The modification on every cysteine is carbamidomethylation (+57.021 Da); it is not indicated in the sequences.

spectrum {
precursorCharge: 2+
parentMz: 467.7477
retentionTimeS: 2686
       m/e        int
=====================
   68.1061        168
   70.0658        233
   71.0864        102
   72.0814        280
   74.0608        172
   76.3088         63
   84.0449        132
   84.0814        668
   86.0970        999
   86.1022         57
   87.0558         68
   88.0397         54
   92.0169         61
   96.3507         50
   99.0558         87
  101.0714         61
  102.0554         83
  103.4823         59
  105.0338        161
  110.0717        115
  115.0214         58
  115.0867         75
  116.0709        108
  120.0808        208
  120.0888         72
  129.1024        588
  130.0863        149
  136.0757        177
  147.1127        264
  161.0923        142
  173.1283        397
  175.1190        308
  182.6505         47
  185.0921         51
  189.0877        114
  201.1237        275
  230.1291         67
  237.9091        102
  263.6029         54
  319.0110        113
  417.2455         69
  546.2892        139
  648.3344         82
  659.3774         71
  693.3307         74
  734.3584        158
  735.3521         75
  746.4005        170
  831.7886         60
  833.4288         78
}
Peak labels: 175.1190: y1; 417.2455: y3; 546.2892: y4; 659.3774: y5; 746.4005: y6; 833.4288: y7; 189.0877: b2; 74.0608: a1; 161.0923: a2; 84.0449: E-H2O immonium; 86.0970: L/I immonium; 102.0554: E immonium
Proposed sequence: TSSIEIER
Est. probability: 99%
Next best: none close
Theoretical neutral mass: 933.4767 Da | Bonds covered: 6 of 7 | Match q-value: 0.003 | Source protein: Probable acyl-activating enzyme 18, peroxisomal (AAE18, Q84P17) | Location: 620-627 | Species: Arabidopsis thaliana | Neutral mass: 933.481 Da

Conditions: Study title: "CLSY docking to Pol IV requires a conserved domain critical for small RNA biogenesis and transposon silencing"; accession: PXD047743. Species: Arabidopsis thaliana. Flower tissue immunoprecipitation, methanol/ammonium acetate precipitation, reduction, alkylation, trypsin digestion; Easy-nanoLC-1000 coupled to Q-Exactive Plus, data-dependent acquisition, 160 min gradient. Sample conditions: material: flowers, immunoprecipitated. Digestion: trypsin.